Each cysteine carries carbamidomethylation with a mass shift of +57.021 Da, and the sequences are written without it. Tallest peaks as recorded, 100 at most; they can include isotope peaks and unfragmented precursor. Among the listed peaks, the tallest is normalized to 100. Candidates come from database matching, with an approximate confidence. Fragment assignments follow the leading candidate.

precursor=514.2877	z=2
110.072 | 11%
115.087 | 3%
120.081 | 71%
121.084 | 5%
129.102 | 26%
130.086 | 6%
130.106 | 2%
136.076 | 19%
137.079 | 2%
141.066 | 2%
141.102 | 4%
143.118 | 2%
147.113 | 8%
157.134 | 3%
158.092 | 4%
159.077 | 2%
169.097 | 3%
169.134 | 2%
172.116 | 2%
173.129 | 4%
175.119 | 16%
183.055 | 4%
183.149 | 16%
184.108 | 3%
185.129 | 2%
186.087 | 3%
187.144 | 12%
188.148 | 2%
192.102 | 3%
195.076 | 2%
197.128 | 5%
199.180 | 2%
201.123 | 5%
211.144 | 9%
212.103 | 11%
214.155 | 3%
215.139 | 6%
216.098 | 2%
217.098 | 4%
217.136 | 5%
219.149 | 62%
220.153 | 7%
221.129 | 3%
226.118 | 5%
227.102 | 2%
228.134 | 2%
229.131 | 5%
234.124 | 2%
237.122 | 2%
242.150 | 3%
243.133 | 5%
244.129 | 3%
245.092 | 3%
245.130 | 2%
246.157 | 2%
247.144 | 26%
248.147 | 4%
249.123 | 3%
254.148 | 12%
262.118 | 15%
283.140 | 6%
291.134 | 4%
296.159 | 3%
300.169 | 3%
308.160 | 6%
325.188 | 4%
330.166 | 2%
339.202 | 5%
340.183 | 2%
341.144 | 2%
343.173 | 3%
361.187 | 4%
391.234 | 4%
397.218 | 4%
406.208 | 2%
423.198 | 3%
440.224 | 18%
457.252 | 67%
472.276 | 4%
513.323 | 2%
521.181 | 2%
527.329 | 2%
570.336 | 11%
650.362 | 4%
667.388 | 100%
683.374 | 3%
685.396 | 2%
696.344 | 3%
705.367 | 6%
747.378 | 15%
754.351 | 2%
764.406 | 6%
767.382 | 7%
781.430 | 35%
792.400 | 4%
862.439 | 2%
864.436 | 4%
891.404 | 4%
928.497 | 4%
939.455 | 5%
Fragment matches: 175.119 y1, 246.157 y2, 457.252 y4, 229.131 y4^2, 570.336 y5, 667.388 y6, 781.430 y7, 928.497 y8, 247.144 b2, 361.187 b3, 158.092 y1-NH3, 343.173 b3-H2O, 440.224 b4-H2O, 650.362 b6-H2O, 764.406 b7-H2O, 219.149 a2, 183.149 int. PL-CO, 184.108 int. NP-CO, 186.087 int. NA, 211.144 int. PL, 212.103 int. NP, 234.124 int. FN-CO, 262.118 int. FN, 283.140 int. PNA, 325.188 int. NPL, 120.081 Imm-F, 121.084 Imm-F iso1, 220.153 a2 iso1, 248.147 b2 iso1
Candidate: VFNPLPNAR
ID confidence: 99%
Mods: none
Monoisotopic mass: 1026.5611 Da
Share of listed intensity explained: 63%

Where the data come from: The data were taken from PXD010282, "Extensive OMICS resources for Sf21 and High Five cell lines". Species listed for the study: Spodoptera frugiperda and Trichoplusia ni. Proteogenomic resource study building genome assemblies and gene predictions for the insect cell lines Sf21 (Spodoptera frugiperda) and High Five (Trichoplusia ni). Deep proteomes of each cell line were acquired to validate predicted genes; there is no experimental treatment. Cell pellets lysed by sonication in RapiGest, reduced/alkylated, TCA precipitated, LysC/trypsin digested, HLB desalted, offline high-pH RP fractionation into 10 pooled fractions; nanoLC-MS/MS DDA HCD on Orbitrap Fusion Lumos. Sample details: strain: Sf21; material: cells; extract: tryptic peptides, high pH reversed-phase prefractionated; method: MaxQuant Andromeda peak list, HCD FTMS. Cleavage enzyme: trypsin. Fragments with a clear isotope pattern were recalculated as singly charged ions.